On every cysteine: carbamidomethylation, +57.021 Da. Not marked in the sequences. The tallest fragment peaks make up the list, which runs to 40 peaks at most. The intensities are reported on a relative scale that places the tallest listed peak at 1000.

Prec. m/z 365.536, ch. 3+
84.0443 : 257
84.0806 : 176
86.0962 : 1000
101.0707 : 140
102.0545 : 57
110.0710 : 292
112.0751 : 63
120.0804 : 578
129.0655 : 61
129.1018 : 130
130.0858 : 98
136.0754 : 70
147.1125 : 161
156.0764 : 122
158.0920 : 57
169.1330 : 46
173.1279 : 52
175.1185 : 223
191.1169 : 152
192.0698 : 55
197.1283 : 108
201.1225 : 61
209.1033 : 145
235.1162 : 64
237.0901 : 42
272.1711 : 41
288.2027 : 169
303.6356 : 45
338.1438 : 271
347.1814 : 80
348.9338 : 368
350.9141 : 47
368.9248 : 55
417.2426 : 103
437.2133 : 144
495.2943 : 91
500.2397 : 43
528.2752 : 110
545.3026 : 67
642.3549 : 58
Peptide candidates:
1. AHEVLQELR, secure
PTMs: none | Formula: C47H79N15O15 | Monoisotopic mass: 1093.5880 Da | Intensity explained: 51% | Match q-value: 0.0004 | From protein: F-box only protein 28 (FBXO28, Q9NVF7) | Residues: 193-201 | Organism: Homo sapiens | Order not fixed by the main ion series: A1-H2
Fragment assignments:
m/z 86.0962: imm L/I
m/z 110.0710: imm H
m/z 338.1438: b3
m/z 84.0443: imm E-18
m/z 175.1185: y1
m/z 288.2027: y2
m/z 209.1033: b2
m/z 437.2133: b4
m/z 101.0707: imm Q
m/z 528.2752: y4-17
m/z 417.2426: y3
m/z 545.3026: y4
m/z 102.0545: imm E
m/z 158.0920: y1-17

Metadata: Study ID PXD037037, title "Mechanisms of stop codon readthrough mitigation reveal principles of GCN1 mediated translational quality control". The study's record names Caenorhabditis elegans and Homo sapiens. The study examines how metazoan cells clear proteins made by stop codon readthrough into the 3′UTR, involving the BAG6 chaperone complex and the ribosome collision sensor GCN1. Proteomics covers affinity pull-downs (GFP-Trap interactome and mRNA pull-down of a YFP reporter) from C. elegans and samples from human HEK293 cells. For digestion, trypsin was used. The instrument in this experiment was Q Exactive HF; ions were fragmented by HCD.